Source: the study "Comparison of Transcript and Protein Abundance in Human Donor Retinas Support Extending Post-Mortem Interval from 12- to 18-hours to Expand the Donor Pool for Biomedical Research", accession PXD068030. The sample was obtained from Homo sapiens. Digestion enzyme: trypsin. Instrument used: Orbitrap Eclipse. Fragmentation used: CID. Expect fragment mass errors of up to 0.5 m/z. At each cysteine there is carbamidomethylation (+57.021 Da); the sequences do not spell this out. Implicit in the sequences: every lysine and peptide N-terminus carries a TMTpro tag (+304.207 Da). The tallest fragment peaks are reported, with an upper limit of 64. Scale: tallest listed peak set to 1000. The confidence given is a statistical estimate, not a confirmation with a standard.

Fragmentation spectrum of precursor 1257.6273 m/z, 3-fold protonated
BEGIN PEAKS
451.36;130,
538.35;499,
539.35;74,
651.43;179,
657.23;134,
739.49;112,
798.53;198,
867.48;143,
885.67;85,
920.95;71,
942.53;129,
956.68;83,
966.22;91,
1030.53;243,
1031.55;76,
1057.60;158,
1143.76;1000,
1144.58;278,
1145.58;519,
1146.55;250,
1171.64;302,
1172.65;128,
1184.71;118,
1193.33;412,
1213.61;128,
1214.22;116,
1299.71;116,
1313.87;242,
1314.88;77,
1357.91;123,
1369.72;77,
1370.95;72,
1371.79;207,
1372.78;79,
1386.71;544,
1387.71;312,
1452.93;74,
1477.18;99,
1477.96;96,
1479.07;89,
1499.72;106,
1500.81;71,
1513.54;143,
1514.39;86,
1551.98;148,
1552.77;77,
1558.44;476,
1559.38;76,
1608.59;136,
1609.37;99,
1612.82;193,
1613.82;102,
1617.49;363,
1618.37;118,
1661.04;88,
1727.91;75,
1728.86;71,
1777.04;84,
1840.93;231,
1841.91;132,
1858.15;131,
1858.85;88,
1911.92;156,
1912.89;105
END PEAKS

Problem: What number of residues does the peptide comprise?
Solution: Number of residues: 28.

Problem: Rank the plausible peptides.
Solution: {"TLGYQYDPEQLDLAENMVSQNDGSFISK": "very high, 99%"}

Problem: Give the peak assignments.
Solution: 451.36 y1; 538.35 y2; 539.35 y2+i; 651.43 y3; 739.49 b4; 798.53 y4; 867.48 b5; 885.67 y5; 920.95 b13^2; 942.53 y6; 956.68 b14^2; 966.22 y15^2; 1030.53 b6; 1031.55 b6+i; 1057.60 y7; 1143.76 b17^2; 1145.58 b7; 1146.55 b7+i; 1171.64 y8; 1172.65 y8+i; 1193.33 b18^2; 1299.71 y9; 1313.87 y21^2; 1357.91 b21^2; 1369.72 y10-17; 1386.71 y10; 1387.71 y10+i; 1452.93 y23^2; 1499.72 b10; 1500.81 b10+i; 1551.98 b25-18^2; 1612.82 b11; 1613.82 b11+i; 1617.49 b26^2; 1661.04 b27^2; 1727.91 b12; 1728.86 b12+i; 1840.93 b13; 1841.91 b13+i; 1911.92 b14; 1912.89 b14+i

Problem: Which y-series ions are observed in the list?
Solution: y1, y2, y3, y4, y5, y6, y7, y8, y9, y10, y15, y21 and y23.

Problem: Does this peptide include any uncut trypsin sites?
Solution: The peptide contains none.